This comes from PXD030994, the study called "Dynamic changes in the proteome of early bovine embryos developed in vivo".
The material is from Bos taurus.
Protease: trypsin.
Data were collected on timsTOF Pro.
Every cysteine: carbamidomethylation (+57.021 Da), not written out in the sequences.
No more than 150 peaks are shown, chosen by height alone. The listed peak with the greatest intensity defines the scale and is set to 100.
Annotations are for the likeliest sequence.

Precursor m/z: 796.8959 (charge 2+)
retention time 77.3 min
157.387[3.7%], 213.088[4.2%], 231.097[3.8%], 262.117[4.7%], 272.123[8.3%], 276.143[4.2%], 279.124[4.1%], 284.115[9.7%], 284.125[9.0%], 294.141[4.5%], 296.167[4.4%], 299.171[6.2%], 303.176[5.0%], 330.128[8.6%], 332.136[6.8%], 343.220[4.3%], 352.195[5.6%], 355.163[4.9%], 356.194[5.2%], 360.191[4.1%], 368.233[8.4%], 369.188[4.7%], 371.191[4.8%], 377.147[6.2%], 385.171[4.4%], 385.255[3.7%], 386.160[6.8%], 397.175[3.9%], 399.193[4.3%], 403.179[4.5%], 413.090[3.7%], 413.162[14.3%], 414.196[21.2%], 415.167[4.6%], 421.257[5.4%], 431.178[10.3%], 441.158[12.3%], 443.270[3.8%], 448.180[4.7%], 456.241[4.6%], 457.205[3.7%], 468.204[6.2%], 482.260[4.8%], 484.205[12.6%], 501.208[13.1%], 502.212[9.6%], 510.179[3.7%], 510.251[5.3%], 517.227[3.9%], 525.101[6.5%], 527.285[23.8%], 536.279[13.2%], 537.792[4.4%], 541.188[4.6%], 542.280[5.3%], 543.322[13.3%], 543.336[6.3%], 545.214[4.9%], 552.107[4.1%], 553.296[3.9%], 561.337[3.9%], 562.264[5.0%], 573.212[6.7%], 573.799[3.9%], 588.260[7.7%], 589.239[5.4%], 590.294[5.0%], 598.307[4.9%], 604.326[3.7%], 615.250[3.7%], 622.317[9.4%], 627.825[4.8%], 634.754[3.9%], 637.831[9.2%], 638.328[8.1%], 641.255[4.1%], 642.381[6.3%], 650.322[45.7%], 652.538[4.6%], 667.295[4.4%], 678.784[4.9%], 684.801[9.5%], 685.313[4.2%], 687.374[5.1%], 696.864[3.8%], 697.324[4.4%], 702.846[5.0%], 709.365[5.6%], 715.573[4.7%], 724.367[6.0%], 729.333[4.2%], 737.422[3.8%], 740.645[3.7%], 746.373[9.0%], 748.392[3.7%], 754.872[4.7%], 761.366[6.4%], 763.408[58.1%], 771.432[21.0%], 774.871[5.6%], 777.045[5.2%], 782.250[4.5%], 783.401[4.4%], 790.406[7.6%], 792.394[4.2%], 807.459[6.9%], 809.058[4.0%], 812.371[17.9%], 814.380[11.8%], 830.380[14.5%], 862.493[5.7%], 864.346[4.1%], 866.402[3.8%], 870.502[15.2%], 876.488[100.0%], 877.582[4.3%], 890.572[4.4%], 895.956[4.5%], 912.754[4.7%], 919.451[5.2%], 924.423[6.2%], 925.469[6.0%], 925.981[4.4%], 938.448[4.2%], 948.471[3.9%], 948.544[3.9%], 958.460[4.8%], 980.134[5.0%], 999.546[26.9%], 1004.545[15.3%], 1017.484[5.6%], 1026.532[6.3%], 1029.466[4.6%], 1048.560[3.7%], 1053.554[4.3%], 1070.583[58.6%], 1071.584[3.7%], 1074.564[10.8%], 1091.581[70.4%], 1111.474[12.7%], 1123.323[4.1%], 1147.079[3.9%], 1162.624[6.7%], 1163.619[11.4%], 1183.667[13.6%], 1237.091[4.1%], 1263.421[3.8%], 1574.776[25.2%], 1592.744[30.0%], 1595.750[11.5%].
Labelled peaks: 330.13 b3 | 403.18 a4 | 413.16 b4-H2O | 421.26 y3 | 431.18 b4 | 456.24 internal LLND | 484.21 b5-H2O | 536.28 y4 | 589.24 b6 | 650.32 y5 | 696.86 y12++ | 746.37 y6-NH3 | 763.41 y6 | 812.37 b8-H2O | 830.38 b8 | 876.49 y7 | 925.47 b9-H2O | 1004.55 y8 | 1074.56 y9-NH3 | 1091.58 y9 | 1162.62 y10
ID: EAETASQLLNDFVR
Certainty: secure, 99%
Not ruled out: none
Theoretical neutral mass: 1591.7842 Da | Intensity explained: 33% | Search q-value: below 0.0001 | Species: Bos taurus | Neutral mass: 1591.777 Da | Order not shown by the fragments: E1-A2, F12-R14